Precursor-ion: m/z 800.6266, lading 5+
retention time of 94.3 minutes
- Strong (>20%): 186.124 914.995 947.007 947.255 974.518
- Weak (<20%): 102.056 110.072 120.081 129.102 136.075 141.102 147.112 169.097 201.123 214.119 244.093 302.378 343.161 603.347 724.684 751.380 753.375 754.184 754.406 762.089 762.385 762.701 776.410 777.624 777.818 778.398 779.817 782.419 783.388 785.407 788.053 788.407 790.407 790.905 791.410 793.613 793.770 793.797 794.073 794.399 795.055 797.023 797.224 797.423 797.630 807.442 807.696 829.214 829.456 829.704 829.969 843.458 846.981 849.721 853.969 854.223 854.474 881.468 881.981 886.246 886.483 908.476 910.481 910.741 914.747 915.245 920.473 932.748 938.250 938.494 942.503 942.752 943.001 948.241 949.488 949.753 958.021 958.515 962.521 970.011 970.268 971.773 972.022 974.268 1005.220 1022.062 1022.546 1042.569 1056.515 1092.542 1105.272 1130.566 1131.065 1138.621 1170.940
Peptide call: NVENEVSTLKDQLEDLKKVSQNSQLANEKLSQLQK as its M+1 isotope (prob. 85%); alternatively none of these (prob. 15%)
Modifications: none; Chemical formula: C169H289N49O62; Share of listed intensity explained: 17%; Bonds covered: 10 of 34; From protein: Rho-associated protein kinase 1 (ROCK1, Q13464); Location: 511-545; Protein's organism: Homo sapiens; Observed mass: 3998.097 Da (M+1 peak); Residues the ladder does not order: N1-V2, N4-V6, S7-T8, L9-L13, E14-K17, S20-L30, S31-Q34
Identified fragments: 102.056 is E immonium; 129.102 is y(1)-H2O; 147.112 is y(1); 186.124 is a(2); 214.119 is b(2); 343.161 is b(3); 603.347 is y(5); 797.023 is p-NH3⁵⁺; 797.224 is p-NH3⁵⁺ 13C; 797.423 is p-NH3⁵⁺ 13C2; 797.630 is p-NH3⁵⁺ 13C3; 843.458 is y(22)³⁺; 908.476 is y(16)²⁺; 949.488 is y(17)-NH3²⁺; 958.021 is y(17)²⁺; 958.515 is y(17)²⁺ 13C; 1022.062 is y(18)²⁺; 1042.569 is y(27)³⁺; 1105.272 is y(29)³⁺

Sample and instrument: The sample was obtained from Homo sapiens. Experimental condition: material: cultured breast cancer cells. Enzyme used for proteolysis: trypsin. Frag. method: HCD.